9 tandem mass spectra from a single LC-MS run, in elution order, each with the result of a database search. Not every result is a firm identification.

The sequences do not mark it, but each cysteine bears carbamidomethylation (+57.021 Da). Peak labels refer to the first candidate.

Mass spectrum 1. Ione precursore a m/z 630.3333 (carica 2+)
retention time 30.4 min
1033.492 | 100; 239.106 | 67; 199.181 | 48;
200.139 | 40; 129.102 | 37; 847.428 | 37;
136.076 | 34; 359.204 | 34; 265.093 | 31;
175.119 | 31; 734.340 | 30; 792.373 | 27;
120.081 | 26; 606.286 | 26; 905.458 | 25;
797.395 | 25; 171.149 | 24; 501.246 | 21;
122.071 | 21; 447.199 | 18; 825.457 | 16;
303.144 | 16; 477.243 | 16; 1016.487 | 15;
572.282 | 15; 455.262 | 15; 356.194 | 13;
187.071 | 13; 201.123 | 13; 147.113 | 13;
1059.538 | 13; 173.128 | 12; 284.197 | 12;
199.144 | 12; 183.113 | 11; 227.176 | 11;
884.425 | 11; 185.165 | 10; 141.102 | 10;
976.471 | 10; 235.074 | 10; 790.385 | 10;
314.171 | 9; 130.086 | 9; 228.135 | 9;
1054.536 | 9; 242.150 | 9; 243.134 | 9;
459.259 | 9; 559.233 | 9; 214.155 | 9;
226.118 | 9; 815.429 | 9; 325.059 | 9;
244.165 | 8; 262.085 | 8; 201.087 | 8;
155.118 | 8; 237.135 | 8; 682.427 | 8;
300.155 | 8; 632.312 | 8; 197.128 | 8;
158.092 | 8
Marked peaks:
y1-NH3	158.092
y1	175.119
a2	199.181
b2	227.176
b3	284.197
internal-LGE	300.155
y4	477.243
y5	606.286
y6	734.340
y7	847.428
y8	976.471
y9	1033.492
Call: LLGELQESQSR
Confidence: very high, 99%
Modifications: none; Calculated monoisotopic mass: 1258.6517 Da; Cleavages seen: 7 of 10; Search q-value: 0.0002

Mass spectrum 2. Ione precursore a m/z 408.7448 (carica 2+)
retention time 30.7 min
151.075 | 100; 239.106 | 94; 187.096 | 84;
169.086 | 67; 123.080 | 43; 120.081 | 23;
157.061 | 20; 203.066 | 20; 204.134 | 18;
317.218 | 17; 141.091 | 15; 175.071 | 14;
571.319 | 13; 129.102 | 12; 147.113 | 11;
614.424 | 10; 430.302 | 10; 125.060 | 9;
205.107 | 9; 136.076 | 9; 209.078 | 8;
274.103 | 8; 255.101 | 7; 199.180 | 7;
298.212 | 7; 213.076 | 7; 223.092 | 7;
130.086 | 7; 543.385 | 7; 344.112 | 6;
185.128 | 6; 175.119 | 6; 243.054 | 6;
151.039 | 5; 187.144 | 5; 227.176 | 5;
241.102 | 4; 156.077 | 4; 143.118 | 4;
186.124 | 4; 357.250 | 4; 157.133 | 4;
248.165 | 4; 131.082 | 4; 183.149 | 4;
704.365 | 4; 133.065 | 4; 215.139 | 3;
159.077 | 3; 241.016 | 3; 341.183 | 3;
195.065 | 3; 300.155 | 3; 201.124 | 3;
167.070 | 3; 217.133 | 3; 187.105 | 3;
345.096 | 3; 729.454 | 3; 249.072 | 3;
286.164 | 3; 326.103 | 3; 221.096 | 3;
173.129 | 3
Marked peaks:
y1-H2O	129.102
y1-NH3	130.086
y1	147.113
a2	175.071
y2-H2O	186.124
y2-NH3	187.105
b2	203.066
y2	204.134
b3	274.103
y3	317.218
y4	430.302
y5	543.385
y6	614.424
y7	729.454
Call: SDALILGK
Confidence: very high, 99%
Modifications: none; Calculated monoisotopic mass: 815.4753 Da; Cleavages seen: 7 of 7; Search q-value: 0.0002

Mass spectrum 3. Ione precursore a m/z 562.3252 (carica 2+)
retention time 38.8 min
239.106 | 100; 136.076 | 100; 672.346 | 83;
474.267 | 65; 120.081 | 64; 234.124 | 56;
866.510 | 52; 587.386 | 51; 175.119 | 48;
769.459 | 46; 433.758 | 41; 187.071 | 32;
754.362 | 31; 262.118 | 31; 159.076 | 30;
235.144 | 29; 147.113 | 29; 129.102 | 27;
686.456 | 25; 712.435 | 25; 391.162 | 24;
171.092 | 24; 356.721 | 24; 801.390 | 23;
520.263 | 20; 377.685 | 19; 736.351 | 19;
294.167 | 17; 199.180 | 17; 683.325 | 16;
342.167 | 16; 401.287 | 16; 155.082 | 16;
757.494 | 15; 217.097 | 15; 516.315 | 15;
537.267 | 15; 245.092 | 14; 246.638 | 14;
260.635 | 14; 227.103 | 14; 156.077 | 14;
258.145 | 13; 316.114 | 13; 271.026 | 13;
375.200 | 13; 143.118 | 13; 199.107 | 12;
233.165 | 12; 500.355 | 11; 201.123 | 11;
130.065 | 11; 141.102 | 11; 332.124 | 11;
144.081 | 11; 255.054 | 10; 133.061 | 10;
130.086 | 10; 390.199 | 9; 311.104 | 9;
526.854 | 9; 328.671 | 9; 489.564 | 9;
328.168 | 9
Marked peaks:
y1-H2O	129.102
y1-NH3	130.086
y1	147.113
b3	258.145
y7²⁺	356.721
y9²⁺	433.758
y5	516.315
y7	712.435
y8	769.459
y9	866.510
Call: SGLPGPVAQGLK
Confidence: moderate, 80%

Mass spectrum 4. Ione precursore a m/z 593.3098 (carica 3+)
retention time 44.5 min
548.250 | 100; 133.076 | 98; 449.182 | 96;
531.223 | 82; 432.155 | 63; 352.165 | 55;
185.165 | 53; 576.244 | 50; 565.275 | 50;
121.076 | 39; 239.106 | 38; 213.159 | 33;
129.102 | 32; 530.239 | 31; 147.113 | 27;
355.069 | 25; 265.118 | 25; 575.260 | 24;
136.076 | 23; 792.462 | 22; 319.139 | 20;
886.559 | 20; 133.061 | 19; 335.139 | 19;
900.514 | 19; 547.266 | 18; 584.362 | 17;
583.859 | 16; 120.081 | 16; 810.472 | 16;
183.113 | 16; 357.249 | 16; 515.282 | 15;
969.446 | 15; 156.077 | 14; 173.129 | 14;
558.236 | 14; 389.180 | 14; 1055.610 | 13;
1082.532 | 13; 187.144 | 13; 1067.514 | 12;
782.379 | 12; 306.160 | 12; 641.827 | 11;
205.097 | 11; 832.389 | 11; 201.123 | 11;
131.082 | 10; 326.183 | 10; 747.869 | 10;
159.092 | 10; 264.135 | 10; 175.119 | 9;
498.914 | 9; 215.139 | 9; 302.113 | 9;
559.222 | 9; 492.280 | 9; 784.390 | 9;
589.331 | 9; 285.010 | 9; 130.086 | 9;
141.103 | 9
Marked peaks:
y1-H2O	129.102
y1-NH3	130.086
y1	147.113
a2	185.165
b2	213.159
y3	357.249
y13³⁺	498.914
y11²⁺	641.827
y13²⁺	747.869
y7	832.389
y8	969.446
y9	1082.532
Call: IVAPDTVIHCEGEPIK
Confidence: high, 90%
Modifications: only the fixed ones; Calculated monoisotopic mass: 1776.9080 Da; Cleavages seen: 8 of 15; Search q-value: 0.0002

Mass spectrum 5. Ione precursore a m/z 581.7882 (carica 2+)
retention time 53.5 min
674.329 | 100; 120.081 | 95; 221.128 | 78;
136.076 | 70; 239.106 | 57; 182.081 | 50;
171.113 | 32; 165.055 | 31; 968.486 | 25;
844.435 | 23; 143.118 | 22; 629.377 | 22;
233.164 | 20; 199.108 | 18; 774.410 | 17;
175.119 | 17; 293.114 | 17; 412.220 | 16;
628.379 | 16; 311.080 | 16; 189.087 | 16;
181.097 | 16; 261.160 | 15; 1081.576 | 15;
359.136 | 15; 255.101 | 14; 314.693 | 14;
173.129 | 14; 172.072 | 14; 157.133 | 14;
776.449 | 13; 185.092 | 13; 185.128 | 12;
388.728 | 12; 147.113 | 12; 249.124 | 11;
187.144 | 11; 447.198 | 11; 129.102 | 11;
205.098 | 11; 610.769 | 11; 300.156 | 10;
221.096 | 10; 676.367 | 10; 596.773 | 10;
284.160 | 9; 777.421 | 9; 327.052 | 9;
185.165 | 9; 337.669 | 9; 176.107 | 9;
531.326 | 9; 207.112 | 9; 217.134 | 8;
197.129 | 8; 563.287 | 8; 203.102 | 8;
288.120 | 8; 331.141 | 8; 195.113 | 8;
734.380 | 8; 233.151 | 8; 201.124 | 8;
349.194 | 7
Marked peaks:
F immonium	120.081
b2	172.072
y1	175.119
y5²⁺	337.669
b4-NH3	359.136
y5	674.329
y7	844.435
Call: GNFGIPCELR
Confidence: low, 55%

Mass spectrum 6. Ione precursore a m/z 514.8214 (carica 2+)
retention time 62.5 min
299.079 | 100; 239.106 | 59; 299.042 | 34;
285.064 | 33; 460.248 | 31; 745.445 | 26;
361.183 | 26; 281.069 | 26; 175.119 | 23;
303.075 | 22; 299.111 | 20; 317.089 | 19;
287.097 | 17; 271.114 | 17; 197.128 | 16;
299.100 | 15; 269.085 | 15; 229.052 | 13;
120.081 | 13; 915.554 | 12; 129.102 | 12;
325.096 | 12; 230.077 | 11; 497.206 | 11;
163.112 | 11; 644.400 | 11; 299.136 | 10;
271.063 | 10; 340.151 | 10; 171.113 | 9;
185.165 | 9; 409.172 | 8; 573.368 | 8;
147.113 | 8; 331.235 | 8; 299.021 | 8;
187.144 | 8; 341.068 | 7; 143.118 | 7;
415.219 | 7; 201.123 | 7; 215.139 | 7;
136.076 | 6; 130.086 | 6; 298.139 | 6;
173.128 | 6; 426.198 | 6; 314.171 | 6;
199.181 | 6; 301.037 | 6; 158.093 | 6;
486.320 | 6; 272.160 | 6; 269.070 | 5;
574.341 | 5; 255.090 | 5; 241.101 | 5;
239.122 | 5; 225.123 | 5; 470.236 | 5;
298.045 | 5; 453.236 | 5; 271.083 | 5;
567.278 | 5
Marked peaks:
y1-H2O	129.102
y1-NH3	130.086
a2	143.118
y1	147.113
b2	171.113
y2-NH3	201.123
y3	331.235
y5	573.368
y6	644.400
y7	745.445
y9	915.554
Call: LGITAIELAK
Confidence: high, 90%
Modifications: none; Calculated monoisotopic mass: 1027.6277 Da; Cleavages seen: 7 of 9; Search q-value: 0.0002

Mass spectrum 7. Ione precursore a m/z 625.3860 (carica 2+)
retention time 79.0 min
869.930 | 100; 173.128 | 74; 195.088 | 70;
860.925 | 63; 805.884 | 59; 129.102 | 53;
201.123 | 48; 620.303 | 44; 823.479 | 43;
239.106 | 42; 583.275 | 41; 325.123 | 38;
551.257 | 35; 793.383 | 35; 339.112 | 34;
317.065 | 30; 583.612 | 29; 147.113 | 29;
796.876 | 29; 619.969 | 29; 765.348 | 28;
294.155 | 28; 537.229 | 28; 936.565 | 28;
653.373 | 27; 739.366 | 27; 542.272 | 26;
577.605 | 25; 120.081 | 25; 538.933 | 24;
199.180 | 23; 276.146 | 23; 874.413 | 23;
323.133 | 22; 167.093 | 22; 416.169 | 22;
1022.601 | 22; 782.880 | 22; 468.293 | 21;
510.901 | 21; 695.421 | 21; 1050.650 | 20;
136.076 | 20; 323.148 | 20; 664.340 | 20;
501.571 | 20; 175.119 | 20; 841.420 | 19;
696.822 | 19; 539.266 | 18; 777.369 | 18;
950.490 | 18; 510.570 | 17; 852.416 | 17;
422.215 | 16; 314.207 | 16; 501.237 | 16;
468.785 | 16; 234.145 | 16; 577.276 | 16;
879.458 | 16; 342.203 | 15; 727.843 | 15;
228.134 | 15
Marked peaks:
a2	173.128
y1	175.119
b2	201.123
b3	314.207
y8²⁺	468.785
y5	653.373
y7	823.479
y8	936.565
Call: SLLLGIHDIIR
Confidence: low, 60%

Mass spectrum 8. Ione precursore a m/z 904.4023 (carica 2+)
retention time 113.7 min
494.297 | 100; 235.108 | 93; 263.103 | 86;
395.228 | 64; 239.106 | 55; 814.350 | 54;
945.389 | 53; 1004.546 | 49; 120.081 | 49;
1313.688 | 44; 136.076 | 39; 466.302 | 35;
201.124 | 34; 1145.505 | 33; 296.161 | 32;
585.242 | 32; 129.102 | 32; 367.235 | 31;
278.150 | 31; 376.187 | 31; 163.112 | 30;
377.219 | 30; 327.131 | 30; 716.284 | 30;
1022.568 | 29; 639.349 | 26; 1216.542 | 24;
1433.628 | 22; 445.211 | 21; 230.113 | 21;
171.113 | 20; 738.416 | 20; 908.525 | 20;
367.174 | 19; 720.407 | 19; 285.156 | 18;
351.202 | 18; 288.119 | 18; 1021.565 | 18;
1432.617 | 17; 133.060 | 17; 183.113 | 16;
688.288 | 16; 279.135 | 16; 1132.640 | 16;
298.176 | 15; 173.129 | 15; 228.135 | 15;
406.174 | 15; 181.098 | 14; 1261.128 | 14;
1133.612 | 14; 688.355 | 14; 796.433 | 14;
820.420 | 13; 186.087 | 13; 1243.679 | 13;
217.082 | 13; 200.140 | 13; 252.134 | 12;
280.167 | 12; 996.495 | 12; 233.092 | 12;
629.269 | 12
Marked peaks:
F immonium	120.081
y1	133.060
y2	230.113
a2	235.108
b2	263.103
internal-SEA	288.119
y3	367.174
b3	376.187
b4-H2O	445.211
y5	629.269
y7	814.350
y8	945.389
y10	1145.505
y11	1216.542
y13	1432.617
y13 iso1	1433.628
Call: DFLSEASIMGQFDHPN
Confidence: very high, 99%
Modifications: none; Calculated monoisotopic mass: 1806.7883 Da; Cleavages seen: 10 of 15; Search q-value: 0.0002

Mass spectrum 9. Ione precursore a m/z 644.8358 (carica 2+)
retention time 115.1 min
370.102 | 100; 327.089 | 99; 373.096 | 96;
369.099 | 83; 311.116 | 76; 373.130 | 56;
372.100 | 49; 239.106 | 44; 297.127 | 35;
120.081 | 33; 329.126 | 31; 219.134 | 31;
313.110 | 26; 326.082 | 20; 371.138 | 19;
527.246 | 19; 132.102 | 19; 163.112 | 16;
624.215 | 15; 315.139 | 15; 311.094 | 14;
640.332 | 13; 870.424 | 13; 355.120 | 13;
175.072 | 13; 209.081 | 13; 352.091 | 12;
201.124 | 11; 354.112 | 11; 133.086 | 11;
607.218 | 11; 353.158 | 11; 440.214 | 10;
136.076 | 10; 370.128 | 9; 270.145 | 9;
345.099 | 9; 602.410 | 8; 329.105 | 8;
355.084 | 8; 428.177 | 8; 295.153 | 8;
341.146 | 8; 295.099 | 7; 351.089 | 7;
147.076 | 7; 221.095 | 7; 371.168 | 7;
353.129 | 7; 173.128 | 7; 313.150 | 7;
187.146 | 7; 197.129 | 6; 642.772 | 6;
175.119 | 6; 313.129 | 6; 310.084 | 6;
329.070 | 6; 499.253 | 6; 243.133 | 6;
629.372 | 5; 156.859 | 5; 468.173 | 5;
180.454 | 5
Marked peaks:
y1	132.102
y2-H2O	201.124
y2	219.134
b4	428.177
a5	499.253
b5	527.246
b6	640.332
b8	870.424
Call: SPENVIETISSL
Confidence: high, 85%
Modifications: none; Calculated monoisotopic mass: 1287.6558 Da; Cleavages seen: 6 of 11; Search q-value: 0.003

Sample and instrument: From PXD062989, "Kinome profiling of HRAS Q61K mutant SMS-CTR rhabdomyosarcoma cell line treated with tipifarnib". Organism: Homo sapiens. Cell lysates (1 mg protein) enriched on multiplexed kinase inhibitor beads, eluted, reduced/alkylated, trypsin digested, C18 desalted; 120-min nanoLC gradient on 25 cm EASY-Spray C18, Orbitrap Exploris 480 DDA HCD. Conditions of this sample: strain: SMS-CTR; material: rhabdomyosarcoma cell line; genotype: HRAS Q61K mutant; extract: multiplexed kinase inhibitor bead enrichment. The protease used was trypsin. Peptide fragmentation: HCD.